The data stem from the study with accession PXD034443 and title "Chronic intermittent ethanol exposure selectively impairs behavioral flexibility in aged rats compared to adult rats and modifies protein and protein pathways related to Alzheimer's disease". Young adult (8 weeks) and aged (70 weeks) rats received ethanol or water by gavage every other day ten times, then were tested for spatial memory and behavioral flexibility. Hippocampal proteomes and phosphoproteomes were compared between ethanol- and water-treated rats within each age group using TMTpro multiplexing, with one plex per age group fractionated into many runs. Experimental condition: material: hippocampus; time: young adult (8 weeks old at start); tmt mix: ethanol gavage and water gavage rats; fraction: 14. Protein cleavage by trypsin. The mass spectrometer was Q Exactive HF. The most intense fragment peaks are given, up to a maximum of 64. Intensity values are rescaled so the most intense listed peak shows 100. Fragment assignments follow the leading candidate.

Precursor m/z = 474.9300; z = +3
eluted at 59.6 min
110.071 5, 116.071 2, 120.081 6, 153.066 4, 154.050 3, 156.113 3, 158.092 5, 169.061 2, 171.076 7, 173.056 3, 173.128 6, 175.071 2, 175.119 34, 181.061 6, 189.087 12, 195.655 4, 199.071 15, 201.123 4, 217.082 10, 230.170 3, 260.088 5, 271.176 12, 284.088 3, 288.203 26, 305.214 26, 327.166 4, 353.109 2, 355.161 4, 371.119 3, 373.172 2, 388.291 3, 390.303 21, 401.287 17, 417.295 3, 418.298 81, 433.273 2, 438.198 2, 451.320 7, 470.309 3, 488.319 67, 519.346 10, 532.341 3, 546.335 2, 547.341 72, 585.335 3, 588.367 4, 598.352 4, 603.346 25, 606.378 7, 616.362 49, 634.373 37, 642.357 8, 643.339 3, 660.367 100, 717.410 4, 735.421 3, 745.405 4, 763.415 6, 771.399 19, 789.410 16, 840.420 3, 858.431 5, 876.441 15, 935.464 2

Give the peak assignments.
y1 +R (175.12); y2 +L (288.20); y3 +L (401.29); y4 +S (488.32); y5 +D (603.35); y6 +G (660.37); y7 +E (789.41); y8 +S (876.44); b1 +(tmtpro)-L (418.30); b2 +E (547.34); b3 +S (634.37); b4 +E (763.42); b6 +GD (935.46); y1-NH3 (158.09); y2-NH3 (271.18); y4-H2O (470.31); y5-H2O (585.34); y6-H2O (642.36); y6-NH3 (643.34); y7-H2O (771.40); y8-H2O (858.43); b3-H2O (616.36); b4-H2O (745.41); a1 (390.30); a2 (519.35); a3 (606.38); a4 (735.42); int(GD) (173.06); int(SL-CO) (173.13); int(ES-CO) (189.09); int(ES-H2O) (199.07); int(SL) (201.12); int(ES) (217.08); int(GDS) (260.09); int(GDSL) (373.17); cleaved tag (305.21)

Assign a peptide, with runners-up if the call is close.
(tmtpro)-LESEGDSLLR
Confidence: firm
Also possible: n/a

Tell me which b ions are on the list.
b1, b2, b3, b4 and b6.

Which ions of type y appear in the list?
y1, y2, y3, y4, y5, y6, y7 and y8.

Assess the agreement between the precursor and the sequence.
The expected m/z is 474.9302, making the error -0.3 ppm.

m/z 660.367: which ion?
m/z 660.367 is assigned as y6, that is, the last 6 residues (GDSLLR), charge 1+.